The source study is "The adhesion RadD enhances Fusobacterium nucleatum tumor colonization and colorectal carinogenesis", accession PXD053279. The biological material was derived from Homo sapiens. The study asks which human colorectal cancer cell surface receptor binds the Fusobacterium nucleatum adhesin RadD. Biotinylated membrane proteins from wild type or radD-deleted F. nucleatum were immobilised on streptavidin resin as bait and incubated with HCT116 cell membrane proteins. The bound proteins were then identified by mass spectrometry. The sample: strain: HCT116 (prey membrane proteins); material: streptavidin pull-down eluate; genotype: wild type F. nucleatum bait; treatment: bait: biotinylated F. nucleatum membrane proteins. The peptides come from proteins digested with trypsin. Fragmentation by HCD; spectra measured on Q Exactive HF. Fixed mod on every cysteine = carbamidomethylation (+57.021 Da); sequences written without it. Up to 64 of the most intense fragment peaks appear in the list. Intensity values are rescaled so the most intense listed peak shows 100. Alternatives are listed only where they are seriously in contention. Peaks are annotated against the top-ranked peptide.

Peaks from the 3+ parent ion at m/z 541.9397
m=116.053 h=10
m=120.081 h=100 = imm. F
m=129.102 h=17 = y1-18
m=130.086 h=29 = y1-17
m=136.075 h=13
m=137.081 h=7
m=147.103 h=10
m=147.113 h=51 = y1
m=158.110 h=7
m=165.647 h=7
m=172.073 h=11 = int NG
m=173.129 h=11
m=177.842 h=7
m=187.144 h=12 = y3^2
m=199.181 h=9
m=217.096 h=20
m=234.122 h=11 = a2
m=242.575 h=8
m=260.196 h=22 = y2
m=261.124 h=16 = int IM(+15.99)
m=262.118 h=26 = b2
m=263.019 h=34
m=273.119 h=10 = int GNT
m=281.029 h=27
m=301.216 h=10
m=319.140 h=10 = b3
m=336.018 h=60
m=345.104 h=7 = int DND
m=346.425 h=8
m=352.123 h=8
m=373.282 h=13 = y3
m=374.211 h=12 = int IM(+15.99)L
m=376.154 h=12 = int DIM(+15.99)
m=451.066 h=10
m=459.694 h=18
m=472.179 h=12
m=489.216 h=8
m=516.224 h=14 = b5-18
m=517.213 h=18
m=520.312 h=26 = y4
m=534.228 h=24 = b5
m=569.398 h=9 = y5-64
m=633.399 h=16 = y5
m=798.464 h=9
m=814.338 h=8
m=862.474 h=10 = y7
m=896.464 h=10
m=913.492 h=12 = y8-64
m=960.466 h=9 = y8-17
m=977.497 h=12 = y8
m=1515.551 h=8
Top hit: FNGNTLDNDIM(+15.99)LIK
Posterior probability: 0.99
PTMs: oxidation on M11 | Molecular formula: C70H114N18O24S | From protein: Trypsin (P00761) | Protein positions: 84-97 | Species: Sus scrofa | Measured neutral mass: 1622.797 Da | Termini: one end was not made by the enzyme | Order not fixed by the main ion series: F1-N2, N4-T5, N8-D9